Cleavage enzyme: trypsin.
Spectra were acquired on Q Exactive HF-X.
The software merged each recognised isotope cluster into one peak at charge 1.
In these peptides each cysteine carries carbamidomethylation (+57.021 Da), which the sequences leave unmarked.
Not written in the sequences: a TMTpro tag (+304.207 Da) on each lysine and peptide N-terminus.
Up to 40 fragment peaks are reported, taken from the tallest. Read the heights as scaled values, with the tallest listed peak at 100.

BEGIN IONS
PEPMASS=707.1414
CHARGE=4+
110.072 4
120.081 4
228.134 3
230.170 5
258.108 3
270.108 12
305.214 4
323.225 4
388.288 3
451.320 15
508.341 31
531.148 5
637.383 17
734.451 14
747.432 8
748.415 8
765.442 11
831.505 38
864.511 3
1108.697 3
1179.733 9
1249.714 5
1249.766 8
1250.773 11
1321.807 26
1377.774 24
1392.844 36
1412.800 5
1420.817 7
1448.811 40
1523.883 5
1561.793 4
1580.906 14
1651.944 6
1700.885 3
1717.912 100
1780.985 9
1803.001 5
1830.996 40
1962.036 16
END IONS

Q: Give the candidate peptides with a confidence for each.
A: FFRPHFLQAPGDLMVQEGK (99%)

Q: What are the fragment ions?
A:
110.072  Imm-H
120.081  Imm-F
228.134  int VQ
258.108  int QE
270.108  int PGD
305.214  intact tag
451.320  y(1)
508.341  y(2)
637.383  y(3)
747.432  y(4)-H2O
748.415  y(4)-NH3
765.442  y(4)
864.511  y(5)
1249.714  b(7)
1377.774  b(8)
1420.817  a(9)
1448.811  b(9)
1700.885  b(12)-NH3
1717.912  b(12)
1803.001  a(13)
1830.996  b(13)
1962.036  b(14)

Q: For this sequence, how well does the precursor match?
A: A theoretical m/z of 707.1409 puts the error at +0.8 ppm.

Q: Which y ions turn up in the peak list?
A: y1, y2, y3, y4 and y5.

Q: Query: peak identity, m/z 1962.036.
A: You are looking at b(14) at m/z 1962.036, which corresponds to the first 14 residues (FFRPHFLQAPGDLM), charge 1+.